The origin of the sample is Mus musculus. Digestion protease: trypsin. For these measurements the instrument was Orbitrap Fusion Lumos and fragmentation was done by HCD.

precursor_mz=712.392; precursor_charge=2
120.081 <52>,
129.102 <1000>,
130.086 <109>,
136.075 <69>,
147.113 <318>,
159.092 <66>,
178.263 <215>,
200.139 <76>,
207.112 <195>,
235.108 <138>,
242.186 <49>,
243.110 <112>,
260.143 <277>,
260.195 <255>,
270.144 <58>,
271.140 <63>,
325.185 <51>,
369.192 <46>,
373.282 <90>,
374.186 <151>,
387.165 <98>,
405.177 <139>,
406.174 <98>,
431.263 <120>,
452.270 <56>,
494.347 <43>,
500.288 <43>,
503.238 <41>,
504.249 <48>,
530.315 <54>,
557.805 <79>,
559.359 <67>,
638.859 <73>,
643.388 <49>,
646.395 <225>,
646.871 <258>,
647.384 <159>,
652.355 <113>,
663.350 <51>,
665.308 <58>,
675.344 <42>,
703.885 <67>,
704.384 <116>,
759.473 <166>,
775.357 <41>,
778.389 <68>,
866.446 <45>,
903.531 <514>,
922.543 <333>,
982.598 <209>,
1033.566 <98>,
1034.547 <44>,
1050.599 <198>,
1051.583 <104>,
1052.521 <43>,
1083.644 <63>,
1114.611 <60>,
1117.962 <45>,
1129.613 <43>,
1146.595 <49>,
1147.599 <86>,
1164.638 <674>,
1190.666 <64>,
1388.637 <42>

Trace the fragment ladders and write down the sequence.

The 2+ precursor at m/z 712.392 corresponds to a neutral mass of 1422.769 Da.

y series read C-terminus first; origin at water plus a proton (19.018):
y1 147.113: +128.095 = K
y2 260.195: +113.082 = L/I
y3 373.282: +113.087 = L/I
y4 559.359: +186.077 = W
y5 646.395: +87.036 = S
y6 759.473: +113.078 = L/I
y7 922.543: +163.070 = Y
y8 1050.599: +128.056 = Q
y9 1164.638: +114.039 = N
Step from the last y ion to MH+: 259.14 = a gap consistent with K + M

b fragments, read from the N-terminus, starting with one proton (1.007):
b2 260.143: +259.136 = a gap consistent with K + M
b3 374.186: +114.043 = N
b5 665.308: +291.122 = a gap consistent with Q + Y
b6 778.389: +113.081 = L/I

These singly charged ions give only part of the sequence: [259.136]NQYLSWLLK. Each L may be isoleucine.

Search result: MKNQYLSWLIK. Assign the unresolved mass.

259.136 Da is MK, whose residues add up to 259.135.
Peptide mass: 1422.769 Da (calculated).

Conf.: very strong
Marked peaks: {"129.102": "y1-H2O", "1164.638": "y9", "922.543": "y7", "147.113": "y1", "260.143": "b2", "646.871": "y10^2+", "260.195": "y2", "646.395": "y5", "1050.599": "y8", "759.473": "y6", "374.186": "b3", "243.110": "internal NQ", "130.086": "y1-NH3", "406.174": "internal NQY", "1033.566": "y8-NH3", "373.282": "y3", "1147.599": "y9-NH3", "136.075": "immonium Y", "778.389": "b6", "559.359": "y4", "703.885": "precursor-NH3^2+", "159.092": "immonium W", "665.308": "b5", "242.186": "y2-H2O", "1146.595": "b9-H2O", "500.288": "internal LSWL"}